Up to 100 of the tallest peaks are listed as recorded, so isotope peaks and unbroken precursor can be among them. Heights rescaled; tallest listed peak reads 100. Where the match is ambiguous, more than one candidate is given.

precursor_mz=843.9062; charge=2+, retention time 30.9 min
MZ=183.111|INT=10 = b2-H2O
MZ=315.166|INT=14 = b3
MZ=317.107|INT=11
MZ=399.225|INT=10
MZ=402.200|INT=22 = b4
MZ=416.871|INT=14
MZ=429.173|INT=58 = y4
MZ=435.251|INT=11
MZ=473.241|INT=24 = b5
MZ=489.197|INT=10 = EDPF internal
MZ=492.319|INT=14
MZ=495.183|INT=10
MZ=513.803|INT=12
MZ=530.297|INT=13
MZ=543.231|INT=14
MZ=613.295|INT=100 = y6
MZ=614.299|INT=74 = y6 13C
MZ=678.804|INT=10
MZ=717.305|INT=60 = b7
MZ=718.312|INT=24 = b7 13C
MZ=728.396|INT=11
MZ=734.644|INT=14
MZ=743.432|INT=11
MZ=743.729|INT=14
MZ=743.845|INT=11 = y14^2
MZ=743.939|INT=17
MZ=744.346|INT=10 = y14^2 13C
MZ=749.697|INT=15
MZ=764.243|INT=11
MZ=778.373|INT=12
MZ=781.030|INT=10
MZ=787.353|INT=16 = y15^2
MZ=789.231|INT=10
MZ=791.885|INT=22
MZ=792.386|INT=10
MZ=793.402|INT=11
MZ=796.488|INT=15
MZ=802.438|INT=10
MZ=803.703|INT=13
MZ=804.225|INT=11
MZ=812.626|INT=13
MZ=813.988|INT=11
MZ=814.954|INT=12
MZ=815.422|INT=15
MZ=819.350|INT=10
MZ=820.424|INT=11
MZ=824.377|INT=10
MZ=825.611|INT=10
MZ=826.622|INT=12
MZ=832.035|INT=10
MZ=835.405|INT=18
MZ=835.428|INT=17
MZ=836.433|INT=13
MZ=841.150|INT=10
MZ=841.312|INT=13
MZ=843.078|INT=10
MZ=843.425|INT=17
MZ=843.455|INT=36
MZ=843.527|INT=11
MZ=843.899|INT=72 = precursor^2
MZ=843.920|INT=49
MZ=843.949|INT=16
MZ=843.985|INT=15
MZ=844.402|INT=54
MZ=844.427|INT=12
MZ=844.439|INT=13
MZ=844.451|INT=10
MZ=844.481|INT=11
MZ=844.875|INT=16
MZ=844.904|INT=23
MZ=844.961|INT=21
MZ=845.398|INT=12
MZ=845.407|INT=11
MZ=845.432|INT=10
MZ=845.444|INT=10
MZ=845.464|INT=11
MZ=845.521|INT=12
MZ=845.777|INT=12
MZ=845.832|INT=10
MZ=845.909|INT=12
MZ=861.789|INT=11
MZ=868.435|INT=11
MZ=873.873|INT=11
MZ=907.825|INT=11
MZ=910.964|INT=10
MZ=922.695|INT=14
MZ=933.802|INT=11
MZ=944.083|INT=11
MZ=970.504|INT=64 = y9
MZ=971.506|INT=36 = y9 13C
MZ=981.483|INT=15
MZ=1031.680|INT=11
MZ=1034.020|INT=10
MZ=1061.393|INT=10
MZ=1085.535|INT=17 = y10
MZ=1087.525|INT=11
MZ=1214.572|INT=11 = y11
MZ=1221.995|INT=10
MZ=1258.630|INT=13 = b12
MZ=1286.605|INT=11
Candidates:
1. ISNSAEDPFIAIHADS - 99%
Modified residues: none
Elemental formula: C73H111N19O27
Matched intensity: 37%
Observed mass: 1685.798 Da
Stretches of unproven order: P8-I10, A11-I12, H13-S16

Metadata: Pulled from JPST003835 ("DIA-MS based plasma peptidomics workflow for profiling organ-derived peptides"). The sample originates from Mus musculus. These peptides were analyzed without prior protease digestion. Instrument: timsTOF HT.